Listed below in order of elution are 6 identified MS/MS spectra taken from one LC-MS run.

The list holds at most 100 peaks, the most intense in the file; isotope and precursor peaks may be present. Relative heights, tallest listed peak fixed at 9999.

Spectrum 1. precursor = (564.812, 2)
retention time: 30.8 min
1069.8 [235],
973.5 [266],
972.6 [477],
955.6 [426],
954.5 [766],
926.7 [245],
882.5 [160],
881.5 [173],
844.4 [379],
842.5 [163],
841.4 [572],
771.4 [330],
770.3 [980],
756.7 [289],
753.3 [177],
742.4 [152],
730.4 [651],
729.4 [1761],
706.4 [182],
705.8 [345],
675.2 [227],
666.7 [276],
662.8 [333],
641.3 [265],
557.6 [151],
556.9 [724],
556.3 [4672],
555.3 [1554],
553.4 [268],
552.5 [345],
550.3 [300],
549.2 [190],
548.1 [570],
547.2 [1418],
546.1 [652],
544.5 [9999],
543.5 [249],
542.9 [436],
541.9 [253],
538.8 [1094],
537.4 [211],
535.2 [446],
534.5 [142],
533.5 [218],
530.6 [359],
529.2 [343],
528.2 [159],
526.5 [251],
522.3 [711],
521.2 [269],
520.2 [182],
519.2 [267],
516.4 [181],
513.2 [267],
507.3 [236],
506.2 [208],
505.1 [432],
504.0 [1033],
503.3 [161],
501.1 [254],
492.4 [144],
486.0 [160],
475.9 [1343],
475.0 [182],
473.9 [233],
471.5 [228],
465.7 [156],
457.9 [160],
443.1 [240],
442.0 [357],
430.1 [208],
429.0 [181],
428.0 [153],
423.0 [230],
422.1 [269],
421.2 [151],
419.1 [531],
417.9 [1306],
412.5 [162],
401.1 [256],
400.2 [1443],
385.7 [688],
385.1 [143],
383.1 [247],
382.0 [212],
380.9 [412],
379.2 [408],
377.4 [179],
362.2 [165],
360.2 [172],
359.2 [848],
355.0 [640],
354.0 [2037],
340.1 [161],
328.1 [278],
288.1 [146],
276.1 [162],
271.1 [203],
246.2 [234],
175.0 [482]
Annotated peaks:
y1: 175.0
y3: 359.2
y3 iso1: 360.2
b3-NH3: 383.1
b3: 400.2
b3 iso1: 401.1
b4: 513.2
b5: 641.3
y6: 729.4
y6 iso1: 730.4
b6: 770.3
b6 iso1: 771.4
b7: 841.4
b7 iso1: 842.5
y7: 844.4
Putative peptide: RQDLQEAIR (prob. 99%)
Monoisotopic mass: 1127.6047 Da; Protein: YtxH domain-containing protein (BAE27_05645, A0A1E7YVF9); Species: Acidithiobacillus caldus

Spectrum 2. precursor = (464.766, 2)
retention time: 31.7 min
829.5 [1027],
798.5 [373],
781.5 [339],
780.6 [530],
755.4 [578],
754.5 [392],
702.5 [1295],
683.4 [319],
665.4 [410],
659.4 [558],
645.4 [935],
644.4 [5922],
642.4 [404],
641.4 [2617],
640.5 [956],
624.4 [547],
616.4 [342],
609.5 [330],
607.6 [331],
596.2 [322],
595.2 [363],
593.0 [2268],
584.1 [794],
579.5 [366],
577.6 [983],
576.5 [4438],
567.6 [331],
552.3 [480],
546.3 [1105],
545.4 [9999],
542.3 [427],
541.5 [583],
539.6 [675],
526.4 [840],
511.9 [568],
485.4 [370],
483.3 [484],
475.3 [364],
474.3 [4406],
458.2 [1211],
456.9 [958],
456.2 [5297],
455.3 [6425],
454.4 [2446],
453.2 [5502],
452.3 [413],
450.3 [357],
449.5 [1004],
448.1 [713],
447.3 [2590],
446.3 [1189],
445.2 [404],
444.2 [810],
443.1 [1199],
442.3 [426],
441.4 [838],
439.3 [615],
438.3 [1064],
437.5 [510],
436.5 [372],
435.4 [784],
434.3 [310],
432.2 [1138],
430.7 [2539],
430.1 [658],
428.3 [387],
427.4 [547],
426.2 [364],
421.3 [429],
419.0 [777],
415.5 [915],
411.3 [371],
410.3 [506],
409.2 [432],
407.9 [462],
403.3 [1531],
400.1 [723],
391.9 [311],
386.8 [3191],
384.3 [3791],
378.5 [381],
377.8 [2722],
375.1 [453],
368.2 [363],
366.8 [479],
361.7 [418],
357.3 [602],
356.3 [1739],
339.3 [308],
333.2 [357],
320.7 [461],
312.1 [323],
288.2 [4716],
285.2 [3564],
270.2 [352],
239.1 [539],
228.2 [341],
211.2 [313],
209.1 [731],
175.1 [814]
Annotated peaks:
y1: 175.1
b3: 285.2
y2: 288.2
a4: 356.3
b4: 384.3
y7^2+: 386.8
y3: 403.3
y8^2+: 415.5
b5-NH3: 438.3
b5: 455.3
y4: 474.3
y4 iso1: 475.3
b6: 526.4
y5: 545.4
y5 iso1: 546.3
b7-NH3: 624.4
b7: 641.4
b7 iso1: 642.4
y6: 644.4
y6 iso1: 645.4
y7-NH3: 755.4
y8: 829.5
Putative peptide: VGQVAADIR (prob. 99%)
Monoisotopic mass: 927.5138 Da; Protein: Large ribosomal subunit protein uL6 (rplF, A0A1E7YQT8); Species: Acidithiobacillus caldus

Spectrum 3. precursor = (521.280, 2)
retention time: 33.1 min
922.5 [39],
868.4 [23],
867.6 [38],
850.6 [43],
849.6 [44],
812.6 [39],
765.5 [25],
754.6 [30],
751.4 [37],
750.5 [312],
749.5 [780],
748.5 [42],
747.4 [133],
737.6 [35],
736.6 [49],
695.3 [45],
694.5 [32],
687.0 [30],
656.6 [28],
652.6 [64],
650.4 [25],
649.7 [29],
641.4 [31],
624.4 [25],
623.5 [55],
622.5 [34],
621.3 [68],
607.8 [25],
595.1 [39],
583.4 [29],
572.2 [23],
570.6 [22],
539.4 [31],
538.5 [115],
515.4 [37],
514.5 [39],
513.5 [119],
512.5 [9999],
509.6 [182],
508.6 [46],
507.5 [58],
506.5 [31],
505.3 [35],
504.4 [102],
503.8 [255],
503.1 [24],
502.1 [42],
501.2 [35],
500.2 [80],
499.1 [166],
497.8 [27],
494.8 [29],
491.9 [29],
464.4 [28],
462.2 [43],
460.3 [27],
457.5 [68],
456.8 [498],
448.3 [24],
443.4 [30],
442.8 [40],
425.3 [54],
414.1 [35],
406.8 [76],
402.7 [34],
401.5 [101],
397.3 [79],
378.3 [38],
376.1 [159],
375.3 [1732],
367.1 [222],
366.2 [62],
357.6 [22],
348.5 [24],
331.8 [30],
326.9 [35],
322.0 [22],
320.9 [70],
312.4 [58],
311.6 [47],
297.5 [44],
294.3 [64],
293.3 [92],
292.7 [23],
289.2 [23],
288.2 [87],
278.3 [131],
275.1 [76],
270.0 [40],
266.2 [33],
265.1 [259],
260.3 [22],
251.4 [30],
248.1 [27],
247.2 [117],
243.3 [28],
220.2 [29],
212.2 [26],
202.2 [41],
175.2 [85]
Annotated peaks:
a2: 265.1
y6^2+: 375.3
y7^2+: 456.8
prec-H2O^2+: 512.5
y6: 749.5
y6 iso1: 750.5
Putative peptide: EYPNHLIR (prob. 99%)
Monoisotopic mass: 1040.5403 Da; Protein: Ribulose bisphosphate carboxylase small subunit (cbbS, A0A1E7YS31); Species: Acidithiobacillus caldus

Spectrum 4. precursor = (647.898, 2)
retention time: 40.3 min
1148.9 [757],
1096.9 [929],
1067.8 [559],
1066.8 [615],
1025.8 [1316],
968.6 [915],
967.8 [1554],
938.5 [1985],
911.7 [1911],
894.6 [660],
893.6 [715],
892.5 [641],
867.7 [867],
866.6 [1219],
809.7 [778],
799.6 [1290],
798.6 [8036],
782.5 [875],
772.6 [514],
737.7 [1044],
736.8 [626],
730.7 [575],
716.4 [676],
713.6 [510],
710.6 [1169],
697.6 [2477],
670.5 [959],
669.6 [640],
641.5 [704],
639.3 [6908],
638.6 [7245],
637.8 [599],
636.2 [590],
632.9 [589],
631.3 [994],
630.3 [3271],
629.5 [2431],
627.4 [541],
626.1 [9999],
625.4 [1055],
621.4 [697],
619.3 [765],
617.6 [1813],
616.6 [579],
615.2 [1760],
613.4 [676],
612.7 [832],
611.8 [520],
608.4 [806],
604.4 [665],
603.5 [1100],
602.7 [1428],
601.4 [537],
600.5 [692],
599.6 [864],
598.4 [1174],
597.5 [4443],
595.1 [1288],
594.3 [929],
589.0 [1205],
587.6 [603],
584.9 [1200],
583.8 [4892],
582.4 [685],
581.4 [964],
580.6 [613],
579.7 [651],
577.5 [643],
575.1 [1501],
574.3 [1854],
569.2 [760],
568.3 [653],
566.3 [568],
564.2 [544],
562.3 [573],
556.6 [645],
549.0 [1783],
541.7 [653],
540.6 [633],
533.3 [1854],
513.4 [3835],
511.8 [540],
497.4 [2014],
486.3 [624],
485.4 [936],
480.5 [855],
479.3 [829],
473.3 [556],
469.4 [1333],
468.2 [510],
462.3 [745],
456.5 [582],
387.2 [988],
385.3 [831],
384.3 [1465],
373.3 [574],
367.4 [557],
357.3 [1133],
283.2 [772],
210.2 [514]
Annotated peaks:
y3: 357.3
b4: 384.3
a5: 469.4
b5-H2O: 479.3
b5: 497.4
y4: 513.4
y10^2+: 549.0
b6-NH3: 581.4
y11^2+: 597.5
prec-H2O^2+: 638.6
b7: 669.6
y6: 697.6
b8: 782.5
y7: 798.6
y7 iso1: 799.6
y8-H2O: 893.6
y8: 911.7
b9: 938.5
y9: 1025.8
y10: 1096.9
Putative peptide: TPANITAIRPLK (prob. 99%)
Monoisotopic mass: 1293.7769 Da; Protein: Cell shape-determining protein MreB (mreB, A0A1E7YM53); Species: Acidithiobacillus caldus

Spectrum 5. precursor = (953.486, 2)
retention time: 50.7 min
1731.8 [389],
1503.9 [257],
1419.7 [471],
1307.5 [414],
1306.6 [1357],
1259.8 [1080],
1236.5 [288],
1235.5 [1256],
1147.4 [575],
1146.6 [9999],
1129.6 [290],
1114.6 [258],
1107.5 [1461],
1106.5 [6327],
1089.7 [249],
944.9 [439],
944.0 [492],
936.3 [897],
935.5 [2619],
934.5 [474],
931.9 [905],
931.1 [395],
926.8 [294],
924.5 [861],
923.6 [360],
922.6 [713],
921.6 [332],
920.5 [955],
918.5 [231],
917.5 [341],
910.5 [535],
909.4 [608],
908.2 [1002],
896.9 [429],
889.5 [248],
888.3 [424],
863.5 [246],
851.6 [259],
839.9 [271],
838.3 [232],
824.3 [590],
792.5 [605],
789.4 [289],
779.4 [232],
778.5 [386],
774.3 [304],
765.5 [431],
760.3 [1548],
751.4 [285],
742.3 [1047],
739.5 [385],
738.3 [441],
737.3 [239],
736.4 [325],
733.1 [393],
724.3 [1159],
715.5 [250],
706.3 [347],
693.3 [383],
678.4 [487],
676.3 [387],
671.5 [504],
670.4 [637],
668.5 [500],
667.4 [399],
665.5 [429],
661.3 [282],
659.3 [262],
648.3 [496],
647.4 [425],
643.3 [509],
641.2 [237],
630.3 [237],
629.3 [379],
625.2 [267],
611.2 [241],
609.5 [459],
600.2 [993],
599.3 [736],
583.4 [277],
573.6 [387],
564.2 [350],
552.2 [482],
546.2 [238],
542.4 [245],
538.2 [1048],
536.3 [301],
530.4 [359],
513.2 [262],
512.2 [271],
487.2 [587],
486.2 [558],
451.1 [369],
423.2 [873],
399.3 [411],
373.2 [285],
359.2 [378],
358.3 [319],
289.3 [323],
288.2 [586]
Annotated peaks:
y2: 288.2
b6-H2O: 629.3
b6: 647.4
y5: 678.4
b7-H2O: 742.3
b7: 760.3
y6: 792.5
y7: 863.5
y8: 920.5
y8 iso1: 921.6
b11: 1114.6
y10-NH3: 1129.6
y10: 1146.6
y10 iso1: 1147.4
y11: 1259.8
b16: 1731.8
Putative peptide: VTTTDELPEGANNLYLR (prob. 99%)
Monoisotopic mass: 1904.9480 Da; Protein: Fumarylacetoacetate hydrolase (BAE27_13700, A0A1E7YJK5); Species: Acidithiobacillus caldus

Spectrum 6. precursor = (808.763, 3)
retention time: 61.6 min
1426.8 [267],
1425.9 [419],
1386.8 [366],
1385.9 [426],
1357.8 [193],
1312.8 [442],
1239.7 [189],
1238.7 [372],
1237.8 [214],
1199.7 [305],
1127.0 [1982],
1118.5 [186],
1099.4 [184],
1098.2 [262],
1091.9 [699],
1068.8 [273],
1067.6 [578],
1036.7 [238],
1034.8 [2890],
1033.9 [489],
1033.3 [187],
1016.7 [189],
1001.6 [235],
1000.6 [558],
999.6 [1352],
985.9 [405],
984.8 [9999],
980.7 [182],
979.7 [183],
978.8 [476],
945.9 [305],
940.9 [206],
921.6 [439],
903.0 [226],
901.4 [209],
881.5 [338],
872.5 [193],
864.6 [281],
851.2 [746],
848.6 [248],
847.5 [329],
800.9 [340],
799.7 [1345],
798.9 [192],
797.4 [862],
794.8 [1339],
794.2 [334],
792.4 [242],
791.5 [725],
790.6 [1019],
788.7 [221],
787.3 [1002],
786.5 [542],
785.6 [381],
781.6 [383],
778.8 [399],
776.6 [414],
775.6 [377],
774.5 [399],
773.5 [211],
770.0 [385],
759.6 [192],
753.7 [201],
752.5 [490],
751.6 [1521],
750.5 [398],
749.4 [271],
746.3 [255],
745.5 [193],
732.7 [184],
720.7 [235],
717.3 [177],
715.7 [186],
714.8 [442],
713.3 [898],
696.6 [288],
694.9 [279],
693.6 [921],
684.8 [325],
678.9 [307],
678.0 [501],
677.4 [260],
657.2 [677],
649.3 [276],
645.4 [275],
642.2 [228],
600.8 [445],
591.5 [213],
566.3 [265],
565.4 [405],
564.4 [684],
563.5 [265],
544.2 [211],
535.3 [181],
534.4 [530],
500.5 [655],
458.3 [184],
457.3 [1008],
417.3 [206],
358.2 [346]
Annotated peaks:
y5: 645.4
b14^2+ or y12^2+: 713.3
y6: 774.5
y8 or b10: 999.6
y18^2+: 1034.8
y20^2+: 1127.0
b12: 1199.7
b13: 1312.8
Putative peptide: GNAIIDMGRAEAILPKEEMIPR (prob. 99%)
Monoisotopic mass: 2423.2665 Da; Protein: Transcription termination/antitermination protein NusA (nusA, A0A1E7YJS0); Species: Acidithiobacillus caldus

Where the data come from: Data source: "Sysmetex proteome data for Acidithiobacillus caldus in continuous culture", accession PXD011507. Sample from Acidithiobacillus caldus. Acetone-precipitated proteins dissolved in urea/thiourea, reduced with DTT, alkylated with iodoacetamide, digested with LysC then trypsin, desalted on STAGE tips; nano-LC with a 180 min gradient, Orbitrap MS/MS, positive mode, data-dependent acquisition. Conditions of this sample: strain: DSM 8584; genome: GCF_000175575.2; setting: axenic continuous culture, 38 °C; medium: Mackintosh basal salt medium with 5 mM potassium tetrathionate, pH 2.0. Digestion enzyme: trypsin. Spectra from LTQ Orbitrap Elite, fragmentation method CID. Expect fragment mass errors of up to 0.5 m/z.